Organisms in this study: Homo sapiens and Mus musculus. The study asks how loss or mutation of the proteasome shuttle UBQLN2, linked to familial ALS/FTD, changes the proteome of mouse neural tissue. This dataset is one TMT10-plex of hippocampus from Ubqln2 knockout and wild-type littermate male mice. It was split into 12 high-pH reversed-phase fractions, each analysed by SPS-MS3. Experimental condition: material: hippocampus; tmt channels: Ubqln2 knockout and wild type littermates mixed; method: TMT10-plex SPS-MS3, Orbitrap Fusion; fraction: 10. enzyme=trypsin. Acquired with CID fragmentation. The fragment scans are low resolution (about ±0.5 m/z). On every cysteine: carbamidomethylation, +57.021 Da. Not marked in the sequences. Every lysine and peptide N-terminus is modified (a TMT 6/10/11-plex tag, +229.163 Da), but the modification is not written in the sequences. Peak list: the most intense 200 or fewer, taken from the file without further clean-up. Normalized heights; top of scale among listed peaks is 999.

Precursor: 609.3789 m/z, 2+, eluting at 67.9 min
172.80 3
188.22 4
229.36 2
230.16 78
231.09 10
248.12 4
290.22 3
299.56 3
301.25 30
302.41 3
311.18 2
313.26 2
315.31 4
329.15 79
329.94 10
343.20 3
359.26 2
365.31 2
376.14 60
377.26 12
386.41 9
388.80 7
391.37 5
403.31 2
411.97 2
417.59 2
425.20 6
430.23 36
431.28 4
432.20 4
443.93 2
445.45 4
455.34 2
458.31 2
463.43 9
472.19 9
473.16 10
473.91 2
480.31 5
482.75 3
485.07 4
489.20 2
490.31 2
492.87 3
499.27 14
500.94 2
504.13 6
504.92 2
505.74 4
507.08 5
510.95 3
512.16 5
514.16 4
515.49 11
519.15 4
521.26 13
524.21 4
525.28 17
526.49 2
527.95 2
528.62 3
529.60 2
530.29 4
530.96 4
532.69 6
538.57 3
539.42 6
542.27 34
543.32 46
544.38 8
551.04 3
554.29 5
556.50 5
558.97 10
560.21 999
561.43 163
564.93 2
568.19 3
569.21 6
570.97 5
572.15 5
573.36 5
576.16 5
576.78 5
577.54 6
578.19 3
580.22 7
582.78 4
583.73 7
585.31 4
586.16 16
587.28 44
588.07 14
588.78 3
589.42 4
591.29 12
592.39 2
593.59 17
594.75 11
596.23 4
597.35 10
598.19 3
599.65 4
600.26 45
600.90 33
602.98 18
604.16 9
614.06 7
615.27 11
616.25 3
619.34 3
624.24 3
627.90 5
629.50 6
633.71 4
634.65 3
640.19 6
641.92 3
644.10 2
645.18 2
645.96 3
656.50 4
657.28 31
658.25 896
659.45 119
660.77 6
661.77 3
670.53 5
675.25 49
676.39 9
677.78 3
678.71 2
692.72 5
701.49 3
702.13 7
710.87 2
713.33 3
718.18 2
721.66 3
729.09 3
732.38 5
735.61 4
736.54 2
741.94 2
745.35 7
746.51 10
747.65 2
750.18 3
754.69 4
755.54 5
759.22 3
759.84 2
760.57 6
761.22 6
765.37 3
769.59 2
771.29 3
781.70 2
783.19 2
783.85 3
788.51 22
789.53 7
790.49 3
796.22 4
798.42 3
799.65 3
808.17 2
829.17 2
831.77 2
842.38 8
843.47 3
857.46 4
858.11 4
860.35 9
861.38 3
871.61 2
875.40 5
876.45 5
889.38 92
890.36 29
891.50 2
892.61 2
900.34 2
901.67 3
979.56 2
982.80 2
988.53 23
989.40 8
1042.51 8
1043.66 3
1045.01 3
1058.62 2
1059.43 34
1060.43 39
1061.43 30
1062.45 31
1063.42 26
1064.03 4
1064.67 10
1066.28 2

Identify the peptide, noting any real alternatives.
VTLDPSK, probability 99%

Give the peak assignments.
y1 376.14; y3 560.21; y4 675.25; y6 889.38; b1 329.15; b2 430.23; b3 543.32; b4 658.25; y3-H2O 542.27; y4-H2O 657.28; a1 301.25; precursor-H2O++ 600.26; y1 iso1 377.26; b2 iso1 431.28; b3 iso1 544.38; b4 iso1 659.45; y4 iso1 676.39; y6 iso1 890.36